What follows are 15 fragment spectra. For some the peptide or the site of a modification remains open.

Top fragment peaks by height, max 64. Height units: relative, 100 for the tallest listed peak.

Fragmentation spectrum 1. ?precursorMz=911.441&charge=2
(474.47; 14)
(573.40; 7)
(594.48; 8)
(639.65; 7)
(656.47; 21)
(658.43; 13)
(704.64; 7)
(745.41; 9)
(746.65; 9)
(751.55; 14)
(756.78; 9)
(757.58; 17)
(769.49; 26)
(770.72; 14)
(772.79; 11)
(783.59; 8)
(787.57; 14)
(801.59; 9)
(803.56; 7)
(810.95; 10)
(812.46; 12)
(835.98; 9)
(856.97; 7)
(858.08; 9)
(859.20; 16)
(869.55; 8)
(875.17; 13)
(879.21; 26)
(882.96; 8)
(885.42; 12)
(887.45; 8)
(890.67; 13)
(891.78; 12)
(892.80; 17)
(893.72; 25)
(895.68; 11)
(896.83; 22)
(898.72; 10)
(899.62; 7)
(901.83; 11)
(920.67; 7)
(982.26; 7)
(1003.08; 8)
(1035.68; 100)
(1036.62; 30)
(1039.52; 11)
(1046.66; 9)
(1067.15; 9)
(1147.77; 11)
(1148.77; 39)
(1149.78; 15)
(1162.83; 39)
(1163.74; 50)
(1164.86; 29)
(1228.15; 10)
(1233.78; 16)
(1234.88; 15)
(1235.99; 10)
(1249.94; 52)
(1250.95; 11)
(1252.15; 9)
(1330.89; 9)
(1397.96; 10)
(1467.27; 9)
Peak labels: y4 (474.47) | y6 +TE (704.64) | y8 +SE (920.67) | y9 +D (1035.68) | y10 +L (1148.77) | y11 +T (1249.94) | b5 (573.40) | b7 +TL (787.57) | b6-18 (656.47) | b7-18 (769.49) | y9 M+1 (1036.62) | y10 M+1 (1149.78) | y11 M+1 (1250.95)
Peptide matches:
1. SDQELTLDSETESIVR, high, 90%

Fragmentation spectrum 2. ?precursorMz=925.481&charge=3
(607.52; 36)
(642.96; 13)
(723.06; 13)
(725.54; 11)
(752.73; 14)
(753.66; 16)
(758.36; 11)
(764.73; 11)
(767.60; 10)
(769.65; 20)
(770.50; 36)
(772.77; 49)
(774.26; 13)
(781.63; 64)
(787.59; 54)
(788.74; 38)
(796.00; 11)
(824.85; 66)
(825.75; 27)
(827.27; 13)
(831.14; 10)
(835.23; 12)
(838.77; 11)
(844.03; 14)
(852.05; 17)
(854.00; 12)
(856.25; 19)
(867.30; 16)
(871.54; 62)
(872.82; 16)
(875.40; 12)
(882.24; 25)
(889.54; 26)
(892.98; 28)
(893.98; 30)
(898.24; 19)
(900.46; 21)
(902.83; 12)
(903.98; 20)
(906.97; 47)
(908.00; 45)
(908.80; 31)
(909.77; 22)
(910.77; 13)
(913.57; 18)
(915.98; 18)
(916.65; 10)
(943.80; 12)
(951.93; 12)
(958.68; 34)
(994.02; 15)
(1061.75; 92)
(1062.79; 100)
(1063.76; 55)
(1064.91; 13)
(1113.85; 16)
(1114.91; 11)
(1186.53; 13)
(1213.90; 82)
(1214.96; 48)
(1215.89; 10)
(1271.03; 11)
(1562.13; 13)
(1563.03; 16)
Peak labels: y9 (871.54) | y10 +S (958.68) | y13 +PSA (1213.90) | y13(2+) (607.52) | y14(2+) +A (642.96) | y18(2+) (872.82) | b15 (1562.13) | b15(2+) (781.63) | b24(2+) (1186.53) | b9-17 (913.57) | b15-18(2+) (772.77) | b19-18(2+) (943.80)
Peptide matches:
1. IQQAHPVGVTSVSWAPSASPGSLLGDGR, high, 90%

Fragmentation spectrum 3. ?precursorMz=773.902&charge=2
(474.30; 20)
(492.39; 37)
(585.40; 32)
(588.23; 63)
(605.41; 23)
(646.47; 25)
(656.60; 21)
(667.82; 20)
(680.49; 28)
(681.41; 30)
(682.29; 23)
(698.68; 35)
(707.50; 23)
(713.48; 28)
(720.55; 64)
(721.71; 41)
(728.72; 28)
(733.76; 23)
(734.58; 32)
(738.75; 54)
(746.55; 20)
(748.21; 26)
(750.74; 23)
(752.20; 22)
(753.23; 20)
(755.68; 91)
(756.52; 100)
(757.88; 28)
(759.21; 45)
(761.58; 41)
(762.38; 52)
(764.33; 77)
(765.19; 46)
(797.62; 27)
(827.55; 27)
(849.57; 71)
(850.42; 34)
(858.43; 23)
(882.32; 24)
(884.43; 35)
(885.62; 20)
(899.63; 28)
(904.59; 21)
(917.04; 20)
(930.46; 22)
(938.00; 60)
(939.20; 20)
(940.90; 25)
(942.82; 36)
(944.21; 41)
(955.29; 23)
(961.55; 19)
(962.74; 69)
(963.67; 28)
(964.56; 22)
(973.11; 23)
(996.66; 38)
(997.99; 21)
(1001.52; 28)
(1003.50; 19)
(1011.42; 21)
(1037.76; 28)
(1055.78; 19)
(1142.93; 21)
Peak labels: y4 (492.39) | y5 +L (605.41) | y6 +D (720.55) | y7 +E (849.57) | y8 +L (962.74) | b6 (585.40) | b7 +L (698.68) | b8 +E (827.55) | b9 +D (942.82) | b10 +L (1055.78) | b11 +S (1142.93) | b7-18 (680.49) | b10-18 (1037.76) | y7 M+1 (850.42) | y8 M+1 (963.67)
Peptide matches:
1. LAEASLLEDLSTER, very high, 99%

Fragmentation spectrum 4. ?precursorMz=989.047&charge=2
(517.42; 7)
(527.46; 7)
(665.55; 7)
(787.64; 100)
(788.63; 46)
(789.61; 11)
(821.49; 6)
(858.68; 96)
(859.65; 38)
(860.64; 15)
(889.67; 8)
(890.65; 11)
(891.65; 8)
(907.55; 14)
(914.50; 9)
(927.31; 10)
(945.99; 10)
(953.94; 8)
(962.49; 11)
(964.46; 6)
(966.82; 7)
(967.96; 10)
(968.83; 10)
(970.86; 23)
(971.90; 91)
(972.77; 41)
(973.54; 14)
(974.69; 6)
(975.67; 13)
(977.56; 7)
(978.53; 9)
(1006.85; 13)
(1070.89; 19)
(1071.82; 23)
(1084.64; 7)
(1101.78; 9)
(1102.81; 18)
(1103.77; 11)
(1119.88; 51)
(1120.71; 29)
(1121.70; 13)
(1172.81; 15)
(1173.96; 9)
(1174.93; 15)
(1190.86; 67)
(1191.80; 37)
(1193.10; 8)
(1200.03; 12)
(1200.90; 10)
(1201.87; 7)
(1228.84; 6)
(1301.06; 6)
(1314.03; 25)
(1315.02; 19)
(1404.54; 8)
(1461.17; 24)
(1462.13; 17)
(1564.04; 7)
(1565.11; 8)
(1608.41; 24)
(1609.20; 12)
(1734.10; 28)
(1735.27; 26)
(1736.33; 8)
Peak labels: y5 (527.46) | y7 +PY (787.64) | y8 +A (858.68) | y9 +L (971.90) | y10 +V (1070.89) | y11 +E (1200.03) | y12 +N (1314.03) | y13 +F (1461.17) | b6 (517.42) | b9 +FNE (907.55) | b10 +V (1006.85) | b11 +L (1119.88) | b12 +A (1190.86) | b15 +PYL (1564.04) | b17 +GI (1734.10) | b9-17 (890.65) | b11-18 (1101.78) | b11-17 (1102.81) | b12-18 (1172.81) | b9-18 or y16(2+) (889.67) | y7 M+1 (788.63) | y8 M+1 (859.65) | b9-17 M+1 (891.65) | y9 M+1 (972.77) | b11-17 M+1 (1103.77) | b11 M+1 (1120.71) | b12-18 M+1 (1173.96) | b12 M+1 (1191.80) | y11 M+1 (1200.90) | y12 M+1 (1315.02) | y13 M+1 (1462.13) | b15 M+1 (1565.11) | b17 M+1 (1735.27)
Peptide matches:
1. GAAGLFFNEVLAPYLGIPK, very high, 99%

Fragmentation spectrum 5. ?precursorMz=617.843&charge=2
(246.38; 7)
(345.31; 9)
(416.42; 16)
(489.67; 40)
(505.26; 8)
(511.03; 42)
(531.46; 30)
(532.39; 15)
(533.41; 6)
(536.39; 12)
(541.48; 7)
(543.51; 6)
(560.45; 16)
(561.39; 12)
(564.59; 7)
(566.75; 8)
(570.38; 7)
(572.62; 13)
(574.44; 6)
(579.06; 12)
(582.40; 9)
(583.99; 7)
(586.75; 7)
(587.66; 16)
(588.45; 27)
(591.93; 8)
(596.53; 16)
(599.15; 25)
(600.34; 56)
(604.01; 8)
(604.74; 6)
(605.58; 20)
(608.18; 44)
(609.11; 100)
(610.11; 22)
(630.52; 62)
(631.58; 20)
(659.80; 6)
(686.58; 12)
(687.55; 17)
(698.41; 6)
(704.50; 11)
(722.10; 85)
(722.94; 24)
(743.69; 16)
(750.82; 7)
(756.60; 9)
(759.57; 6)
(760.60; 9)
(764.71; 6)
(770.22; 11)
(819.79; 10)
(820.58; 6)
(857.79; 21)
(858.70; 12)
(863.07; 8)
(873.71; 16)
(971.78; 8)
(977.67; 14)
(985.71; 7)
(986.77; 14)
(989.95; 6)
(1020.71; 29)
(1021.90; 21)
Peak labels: y2 +AR (246.38) | y3 +V (345.31) | y4 +A (416.42) | y5 +D (531.46) | y6 +V (630.52) | y7 +L (743.69) | y9 +YN (1020.71) | y9(2+) (511.03) | b5 (605.58) | b6 +V (704.50) | b5-17 (588.45) | b6-18 (686.58) | b6-17 (687.55) | precursor-18(2+) (609.11) | y6 M+1 (631.58) | y9 M+1 (1021.90)
Peptide matches:
1. LTYNLVDAVAR, very high, 99%

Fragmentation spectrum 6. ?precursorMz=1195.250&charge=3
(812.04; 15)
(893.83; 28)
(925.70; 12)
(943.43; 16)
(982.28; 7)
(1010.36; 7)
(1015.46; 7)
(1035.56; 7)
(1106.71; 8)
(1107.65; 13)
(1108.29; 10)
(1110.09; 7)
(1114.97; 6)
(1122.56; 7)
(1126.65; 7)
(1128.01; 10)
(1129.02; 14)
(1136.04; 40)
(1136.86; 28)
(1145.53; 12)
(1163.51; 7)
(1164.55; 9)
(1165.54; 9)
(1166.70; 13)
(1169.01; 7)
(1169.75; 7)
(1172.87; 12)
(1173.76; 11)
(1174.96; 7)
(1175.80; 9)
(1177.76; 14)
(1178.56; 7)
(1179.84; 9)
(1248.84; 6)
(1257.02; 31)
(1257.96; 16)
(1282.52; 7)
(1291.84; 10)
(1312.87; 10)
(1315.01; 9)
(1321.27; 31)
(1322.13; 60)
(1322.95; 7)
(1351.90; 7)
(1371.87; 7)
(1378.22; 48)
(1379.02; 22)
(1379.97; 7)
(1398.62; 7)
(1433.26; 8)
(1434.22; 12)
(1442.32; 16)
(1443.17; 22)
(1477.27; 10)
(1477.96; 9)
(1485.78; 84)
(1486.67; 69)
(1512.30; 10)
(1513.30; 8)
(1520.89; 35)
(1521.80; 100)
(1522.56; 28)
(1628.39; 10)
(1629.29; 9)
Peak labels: y15(2+) (812.04) | y22(2+) (1136.04) | y24(2+) +EL (1257.02) | y25(2+) +E (1321.27) | y29(2+) (1520.89) | b9 (943.43) | b23(2+) (1145.53) | y22-18(2+) (1126.65)
Peptide matches:
1. EAEDVASQIEELGGSALVYGGDVSKEEDVEALFK, low, 60%

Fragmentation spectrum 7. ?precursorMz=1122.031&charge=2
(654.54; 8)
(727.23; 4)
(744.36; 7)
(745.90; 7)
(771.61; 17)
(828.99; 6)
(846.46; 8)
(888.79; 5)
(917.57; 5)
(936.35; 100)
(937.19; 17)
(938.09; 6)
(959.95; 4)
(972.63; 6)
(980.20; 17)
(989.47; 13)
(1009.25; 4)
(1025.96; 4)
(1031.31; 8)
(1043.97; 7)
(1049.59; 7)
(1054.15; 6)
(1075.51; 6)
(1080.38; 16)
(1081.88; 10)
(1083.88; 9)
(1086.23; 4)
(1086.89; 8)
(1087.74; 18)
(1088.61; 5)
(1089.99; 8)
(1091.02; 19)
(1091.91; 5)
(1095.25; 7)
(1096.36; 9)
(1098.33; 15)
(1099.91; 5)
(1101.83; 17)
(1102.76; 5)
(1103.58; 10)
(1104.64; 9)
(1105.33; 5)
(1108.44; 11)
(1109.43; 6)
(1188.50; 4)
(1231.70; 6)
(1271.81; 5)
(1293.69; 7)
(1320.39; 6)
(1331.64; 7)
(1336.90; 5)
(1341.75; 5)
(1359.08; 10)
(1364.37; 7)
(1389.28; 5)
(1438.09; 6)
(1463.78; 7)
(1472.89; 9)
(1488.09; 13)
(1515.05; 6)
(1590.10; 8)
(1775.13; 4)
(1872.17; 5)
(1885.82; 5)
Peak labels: y7 (771.61) | y9 +SN (972.63) | y10 +E (1101.83) | y14 (1590.10) | y17(2+) +PPS (936.35) | b7 (654.54) | b12 (1271.81) | b13 +S (1359.08) | b14 +N (1472.89) | y10-18 (1083.88) | y10 M+1 (1102.76)
Peptide matches:
1. GEVSPPSPDYLESNPDTVSPR, high, 85%

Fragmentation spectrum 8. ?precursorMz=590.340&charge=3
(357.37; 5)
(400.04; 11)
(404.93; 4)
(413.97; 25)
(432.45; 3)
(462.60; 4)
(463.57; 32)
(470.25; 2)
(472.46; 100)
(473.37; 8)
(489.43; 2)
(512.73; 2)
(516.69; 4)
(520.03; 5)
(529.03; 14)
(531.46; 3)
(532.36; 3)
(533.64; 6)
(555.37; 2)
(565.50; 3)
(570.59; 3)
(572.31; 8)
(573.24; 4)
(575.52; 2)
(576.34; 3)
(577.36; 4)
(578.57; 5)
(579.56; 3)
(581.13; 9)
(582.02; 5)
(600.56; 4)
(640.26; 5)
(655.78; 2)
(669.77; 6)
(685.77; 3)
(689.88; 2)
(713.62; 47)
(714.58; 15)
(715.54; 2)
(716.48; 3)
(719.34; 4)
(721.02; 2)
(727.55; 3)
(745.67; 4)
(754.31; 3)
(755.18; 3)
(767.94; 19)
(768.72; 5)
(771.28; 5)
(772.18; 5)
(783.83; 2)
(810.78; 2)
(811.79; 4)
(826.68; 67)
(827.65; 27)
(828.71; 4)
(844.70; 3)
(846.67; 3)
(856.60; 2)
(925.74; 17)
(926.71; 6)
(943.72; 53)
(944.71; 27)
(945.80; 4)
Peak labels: y4 (432.45) | y5 +V (531.46) | y8 +TDV (846.67) | y9 +P (943.72) | y9(2+) (472.46) | y10(2+) +L (529.03) | b6 (600.56) | b7 +L (713.62) | b8 +L (826.68) | b8(2+) (413.97) | y9-18 (925.74) | y9-18(2+) (463.57) | b7 M+1 (714.58) | y9-18 M+1 (926.71) | y9 M+1 (944.71)
Peptide matches:
1. DKGVSLLLPTDVVVADK, very high, 99%

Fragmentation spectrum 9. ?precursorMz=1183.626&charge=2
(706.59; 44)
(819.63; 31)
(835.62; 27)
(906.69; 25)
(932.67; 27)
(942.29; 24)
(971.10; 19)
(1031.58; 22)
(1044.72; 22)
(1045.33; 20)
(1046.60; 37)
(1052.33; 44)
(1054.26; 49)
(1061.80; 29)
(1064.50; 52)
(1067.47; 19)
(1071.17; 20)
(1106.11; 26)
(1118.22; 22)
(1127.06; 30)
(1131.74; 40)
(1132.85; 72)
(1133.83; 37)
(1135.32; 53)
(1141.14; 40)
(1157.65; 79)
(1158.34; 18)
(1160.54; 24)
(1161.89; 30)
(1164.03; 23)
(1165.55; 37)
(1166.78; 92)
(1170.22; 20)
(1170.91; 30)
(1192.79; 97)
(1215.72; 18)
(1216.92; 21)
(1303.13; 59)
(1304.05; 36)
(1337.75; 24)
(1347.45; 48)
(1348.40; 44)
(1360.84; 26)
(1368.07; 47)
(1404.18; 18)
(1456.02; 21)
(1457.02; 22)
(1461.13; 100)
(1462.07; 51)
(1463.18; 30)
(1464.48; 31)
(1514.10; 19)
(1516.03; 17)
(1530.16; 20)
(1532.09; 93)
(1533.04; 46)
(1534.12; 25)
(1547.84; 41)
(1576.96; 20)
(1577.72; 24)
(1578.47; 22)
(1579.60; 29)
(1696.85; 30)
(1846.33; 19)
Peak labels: y7 (819.63) | y8 +I (932.67) | y9 +E (1061.80) | y10 +A (1132.85) | y12 +GI (1303.13) | y13 +T (1404.18) | y14 +G (1461.13) | y15 +A (1532.09) | y19 (1846.33) | b8 (835.62) | b9 +A (906.69) | b16 (1547.84) | y15-18 (1514.10) | b13-18 (1216.92) | y6 or b7 (706.59) | y9-17 or y21-18(2+) (1044.72) | y10 M+1 (1133.83) | y12 M+1 (1304.05) | y14 M+1 (1462.07) | y15 M+1 (1533.04)
Peptide matches:
1. FLFLGAGEAGTGIAEIIAMEISR, high, 90%

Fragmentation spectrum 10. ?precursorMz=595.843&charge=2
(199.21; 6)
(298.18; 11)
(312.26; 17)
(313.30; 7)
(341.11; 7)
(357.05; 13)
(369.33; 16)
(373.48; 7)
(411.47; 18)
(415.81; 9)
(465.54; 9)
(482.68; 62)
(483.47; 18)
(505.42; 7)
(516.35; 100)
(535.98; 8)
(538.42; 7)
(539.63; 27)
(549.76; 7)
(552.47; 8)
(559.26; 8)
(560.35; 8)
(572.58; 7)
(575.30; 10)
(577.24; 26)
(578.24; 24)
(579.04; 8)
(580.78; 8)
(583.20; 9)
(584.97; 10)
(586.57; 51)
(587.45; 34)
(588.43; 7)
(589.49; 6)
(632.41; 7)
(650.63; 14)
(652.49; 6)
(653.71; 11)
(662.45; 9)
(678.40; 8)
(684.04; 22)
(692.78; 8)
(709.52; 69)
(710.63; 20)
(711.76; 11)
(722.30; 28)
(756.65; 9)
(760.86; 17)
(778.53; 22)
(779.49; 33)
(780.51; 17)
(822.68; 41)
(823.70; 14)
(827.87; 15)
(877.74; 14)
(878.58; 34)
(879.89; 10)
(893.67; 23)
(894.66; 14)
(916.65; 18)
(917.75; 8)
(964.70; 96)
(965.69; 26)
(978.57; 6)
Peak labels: y4 (505.42) | y5 +F (652.49) | y6 +G (709.52) | y7 +L (822.68) | y8 +A (893.67) | y9 +A (964.70) | b4 (369.33) | b9 (916.65) | y3-17 (373.48) | a2 (199.21) | b5 or y9(2+) (482.68) | y10(2+) or b6 (539.63) | precursor-18(2+) (586.57) | y6 M+1 (710.63) | y7 M+1 (823.70) | y8 M+1 (894.66) | b9 M+1 (917.75) | y9 M+1 (965.69)
Peptide matches:
1. ILAALGFDDKK, very high, 99%

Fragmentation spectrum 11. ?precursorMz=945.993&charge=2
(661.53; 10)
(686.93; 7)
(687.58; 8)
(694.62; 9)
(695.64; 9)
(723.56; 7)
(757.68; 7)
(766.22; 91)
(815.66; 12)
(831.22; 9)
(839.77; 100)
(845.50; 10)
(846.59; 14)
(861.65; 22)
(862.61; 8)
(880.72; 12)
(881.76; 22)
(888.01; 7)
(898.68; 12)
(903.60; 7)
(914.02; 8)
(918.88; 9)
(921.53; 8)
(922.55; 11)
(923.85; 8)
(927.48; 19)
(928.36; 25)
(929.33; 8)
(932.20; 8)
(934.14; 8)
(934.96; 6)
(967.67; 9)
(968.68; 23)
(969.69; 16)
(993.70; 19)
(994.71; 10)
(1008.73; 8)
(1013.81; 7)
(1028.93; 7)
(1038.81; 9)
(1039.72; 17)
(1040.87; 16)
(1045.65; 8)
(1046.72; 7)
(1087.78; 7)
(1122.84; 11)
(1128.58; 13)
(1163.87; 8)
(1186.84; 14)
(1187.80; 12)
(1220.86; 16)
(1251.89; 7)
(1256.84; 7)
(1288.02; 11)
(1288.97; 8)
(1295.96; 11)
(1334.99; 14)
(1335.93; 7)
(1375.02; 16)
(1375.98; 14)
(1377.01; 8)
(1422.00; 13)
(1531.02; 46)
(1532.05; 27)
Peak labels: y8 (846.59) | y9 +F (993.70) | y11 +GI (1163.87) | y12 +G (1220.86) | y13 +N (1334.99) | y15 +PV (1531.02) | y15(2+) (766.22) | y16(2+) +F (839.77) | b9 (898.68) | b10 +F (1045.65) | a8 (757.68) | y9 M+1 (994.71) | y13 M+1 (1335.93) | y15 M+1 (1532.05)
Peptide matches:
1. NVFPVNGGIFGEDTIVGR, high, 90%

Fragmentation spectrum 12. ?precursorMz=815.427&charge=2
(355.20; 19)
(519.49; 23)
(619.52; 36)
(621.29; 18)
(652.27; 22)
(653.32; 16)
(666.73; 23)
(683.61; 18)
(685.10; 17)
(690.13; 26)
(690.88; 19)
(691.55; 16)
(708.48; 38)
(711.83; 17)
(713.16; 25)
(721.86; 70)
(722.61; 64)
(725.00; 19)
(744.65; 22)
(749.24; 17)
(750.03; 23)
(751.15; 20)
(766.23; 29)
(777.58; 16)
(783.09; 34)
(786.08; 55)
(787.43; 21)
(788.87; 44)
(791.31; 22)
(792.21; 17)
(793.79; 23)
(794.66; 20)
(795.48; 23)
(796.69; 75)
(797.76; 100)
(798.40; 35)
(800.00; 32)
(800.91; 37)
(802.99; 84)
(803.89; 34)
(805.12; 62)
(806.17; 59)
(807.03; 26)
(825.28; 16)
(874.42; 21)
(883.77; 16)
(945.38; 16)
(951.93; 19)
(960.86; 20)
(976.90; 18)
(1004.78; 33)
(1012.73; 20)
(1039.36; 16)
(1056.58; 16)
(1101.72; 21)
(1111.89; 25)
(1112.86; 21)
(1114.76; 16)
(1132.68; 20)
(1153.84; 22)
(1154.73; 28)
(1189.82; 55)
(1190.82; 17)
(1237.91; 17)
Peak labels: y5 (519.49) | y10 (1004.78) | y11 +Q (1132.68) | y12 +G (1189.82) | y13(2+) +L (652.27) | y14(2+) +I (708.48) | b7 (683.61) | b8 +D (798.40) | b10 +TL (1012.73) | b11 +V (1111.89) | y11-18 (1114.76) | b11 M+1 (1112.86) | y12 M+1 (1190.82)
Peptide matches:
1. DVILGQGDTLVGEASR, very high, 99%

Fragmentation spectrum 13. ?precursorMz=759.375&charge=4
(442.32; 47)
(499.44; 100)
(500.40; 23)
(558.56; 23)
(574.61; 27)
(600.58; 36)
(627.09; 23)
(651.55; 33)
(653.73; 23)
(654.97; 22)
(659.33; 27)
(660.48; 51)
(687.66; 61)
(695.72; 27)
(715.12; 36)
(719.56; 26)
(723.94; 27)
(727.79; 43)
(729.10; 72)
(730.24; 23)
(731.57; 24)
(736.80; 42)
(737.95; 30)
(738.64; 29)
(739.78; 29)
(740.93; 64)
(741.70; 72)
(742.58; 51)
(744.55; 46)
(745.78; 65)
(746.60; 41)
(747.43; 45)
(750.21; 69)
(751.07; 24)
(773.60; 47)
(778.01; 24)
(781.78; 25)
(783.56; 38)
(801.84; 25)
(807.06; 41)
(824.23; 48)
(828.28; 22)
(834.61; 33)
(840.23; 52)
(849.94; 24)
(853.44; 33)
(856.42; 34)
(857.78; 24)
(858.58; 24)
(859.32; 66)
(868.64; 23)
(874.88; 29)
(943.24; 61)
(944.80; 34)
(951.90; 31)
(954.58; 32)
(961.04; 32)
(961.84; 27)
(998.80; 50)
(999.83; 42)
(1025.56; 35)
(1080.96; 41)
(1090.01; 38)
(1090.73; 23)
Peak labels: y4 (442.32) | y5 +G (499.44) | y6 +T (600.58) | y7 +S (687.66) | y9 +VA (857.78) | y15(2+) (745.78) | b15(2+) (773.60) | b16(2+) +T (824.23) | y5 M+1 (500.40)
Peptide matches:
1. AVSSHGTIM(ox)TLSSWATSSVEEVASTGPGIR, high, 90%

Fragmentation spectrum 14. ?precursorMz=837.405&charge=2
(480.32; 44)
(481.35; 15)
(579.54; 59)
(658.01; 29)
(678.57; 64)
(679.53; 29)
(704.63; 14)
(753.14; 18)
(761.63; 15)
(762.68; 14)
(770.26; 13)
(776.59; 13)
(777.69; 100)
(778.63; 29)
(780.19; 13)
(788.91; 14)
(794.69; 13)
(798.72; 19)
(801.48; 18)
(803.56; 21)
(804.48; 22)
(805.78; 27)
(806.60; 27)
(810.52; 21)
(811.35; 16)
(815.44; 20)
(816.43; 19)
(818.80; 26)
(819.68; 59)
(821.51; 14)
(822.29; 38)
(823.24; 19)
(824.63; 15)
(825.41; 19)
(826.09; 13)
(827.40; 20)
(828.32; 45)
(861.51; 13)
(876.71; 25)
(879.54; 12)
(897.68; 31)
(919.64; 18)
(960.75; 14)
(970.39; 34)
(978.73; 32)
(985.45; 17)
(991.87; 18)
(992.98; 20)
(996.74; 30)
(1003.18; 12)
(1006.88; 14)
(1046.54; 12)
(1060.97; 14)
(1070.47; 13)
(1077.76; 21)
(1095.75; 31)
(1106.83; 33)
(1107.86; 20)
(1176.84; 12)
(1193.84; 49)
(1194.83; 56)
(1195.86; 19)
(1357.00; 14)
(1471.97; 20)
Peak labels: y4 (480.32) | y5 +V (579.54) | y6 +V (678.57) | y7 +V (777.69) | y8 +V (876.71) | y9 +D (991.87) | y10 +D (1106.83) | y11 +S (1193.84) | y12 +Y (1357.00) | y13 +D (1471.97) | b8 (897.68) | b9 +V (996.74) | b10 +V (1095.75) | b11 +V (1194.83) | b8-18 (879.54) | b10-18 (1077.76) | y11-17 or b11-18 (1176.84) | precursor-18(2+) (828.32) | y6 M+1 (679.53) | y7 M+1 (778.63) | y10 M+1 (1107.86) | b11 M+1 (1195.86)
Peptide matches:
1. TTDYSDDVVVVAAYR, very high, 99%

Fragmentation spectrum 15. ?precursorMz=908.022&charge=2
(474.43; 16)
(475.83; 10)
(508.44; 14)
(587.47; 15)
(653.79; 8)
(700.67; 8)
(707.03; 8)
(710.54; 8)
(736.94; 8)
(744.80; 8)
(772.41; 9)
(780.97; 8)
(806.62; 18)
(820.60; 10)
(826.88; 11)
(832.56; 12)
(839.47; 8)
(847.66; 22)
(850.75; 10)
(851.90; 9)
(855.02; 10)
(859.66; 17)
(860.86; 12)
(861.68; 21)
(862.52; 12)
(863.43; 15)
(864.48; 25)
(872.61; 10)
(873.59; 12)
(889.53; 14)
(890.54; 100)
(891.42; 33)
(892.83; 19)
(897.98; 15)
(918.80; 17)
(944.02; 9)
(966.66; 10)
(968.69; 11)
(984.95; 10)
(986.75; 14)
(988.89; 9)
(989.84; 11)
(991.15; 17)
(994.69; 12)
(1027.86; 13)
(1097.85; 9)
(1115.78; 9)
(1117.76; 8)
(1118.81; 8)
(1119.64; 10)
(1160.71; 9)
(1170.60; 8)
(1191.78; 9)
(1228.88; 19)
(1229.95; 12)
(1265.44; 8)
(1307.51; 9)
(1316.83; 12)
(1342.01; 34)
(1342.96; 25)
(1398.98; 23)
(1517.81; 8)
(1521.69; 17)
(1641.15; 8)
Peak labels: y4 (474.43) | y5 +I (587.47) | y6 +L (700.67) | y7 +F (847.66) | y8 +A (918.80) | y9 +A (989.84) | y10 +E (1118.81) | b11 (968.69) | b12 +F (1115.78) | b13 +L (1228.88) | b14 +I (1342.01) | b15 +G (1398.98) | b17 +IE (1641.15) | b12-18 (1097.85) | b13 M+1 (1229.95) | b14 M+1 (1342.96)
Peptide matches:
1. GSLLAALAEAAFLIGIER, very high, 99%

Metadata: This one is from Selaginella moellendorffii. The proteins were cleaved with trypsin. The experiment used Orbitrap Fusion Lumos as its mass spectrometer. The fragment scans are low resolution (about ±0.5 m/z).